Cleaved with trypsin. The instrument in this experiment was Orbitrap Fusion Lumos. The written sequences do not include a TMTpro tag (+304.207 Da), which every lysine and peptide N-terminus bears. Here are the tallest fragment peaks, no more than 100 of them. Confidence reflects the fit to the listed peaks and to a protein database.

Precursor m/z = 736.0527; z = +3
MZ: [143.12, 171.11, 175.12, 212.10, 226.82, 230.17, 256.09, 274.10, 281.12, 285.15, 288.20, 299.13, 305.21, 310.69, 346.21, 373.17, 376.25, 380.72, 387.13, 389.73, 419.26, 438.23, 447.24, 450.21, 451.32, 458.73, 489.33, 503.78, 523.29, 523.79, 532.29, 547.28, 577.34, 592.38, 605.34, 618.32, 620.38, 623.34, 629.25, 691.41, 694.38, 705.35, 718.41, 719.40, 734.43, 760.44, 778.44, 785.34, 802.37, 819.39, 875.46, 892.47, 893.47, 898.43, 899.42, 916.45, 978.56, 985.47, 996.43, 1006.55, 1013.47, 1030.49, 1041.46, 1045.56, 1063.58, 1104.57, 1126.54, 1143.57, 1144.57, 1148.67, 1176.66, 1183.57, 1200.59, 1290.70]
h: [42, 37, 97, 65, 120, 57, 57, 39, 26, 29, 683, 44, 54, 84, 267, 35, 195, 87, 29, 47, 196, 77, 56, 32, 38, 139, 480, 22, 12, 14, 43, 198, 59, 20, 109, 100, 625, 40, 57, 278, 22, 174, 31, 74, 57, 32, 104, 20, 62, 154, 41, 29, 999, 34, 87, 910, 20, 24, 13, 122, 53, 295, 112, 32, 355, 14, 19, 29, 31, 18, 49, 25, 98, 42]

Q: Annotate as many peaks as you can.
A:
175.12 y1 +R
288.20 y2 +I
547.28 y5 +GSD
618.32 y6 +A
705.35 y7 +S
819.39 y8 +N
916.45 y9 +P
458.73 y9++
1030.49 y10 +N
1143.57 y11 +L
1200.59 y12 +G
376.25 b1 +A
489.33 b2 +I
620.38 b3 +M
691.41 b4 +A
778.44 b5 +S
893.47 b6 +D
1006.55 b7 +L
1063.58 b8 +G
1176.66 b9 +L
1290.70 b10 +N
802.37 y8-NH3
898.43 y9-H2O
899.42 y9-NH3
450.21 y9-NH3++
1013.47 y10-NH3
1126.54 y11-NH3
1183.57 y12-NH3
760.44 b5-H2O
875.46 b6-H2O
1045.56 b8-H2O
592.38 a3
978.56 a7
1148.67 a9
143.12 internal LG-CO
171.11 internal LG
212.10 internal NP
256.09 internal ASD-H2O
274.10 internal ASD
281.12 internal PNS-H2O
285.15 internal GLN
299.13 internal PNS
373.17 internal SDLG
305.21 cleaved tag
1144.57 y11 M+1

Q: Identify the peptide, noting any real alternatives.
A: AIMASDLGLNPNSAGSDIR
Match confidence: very high, 99%
Could also be: none in contention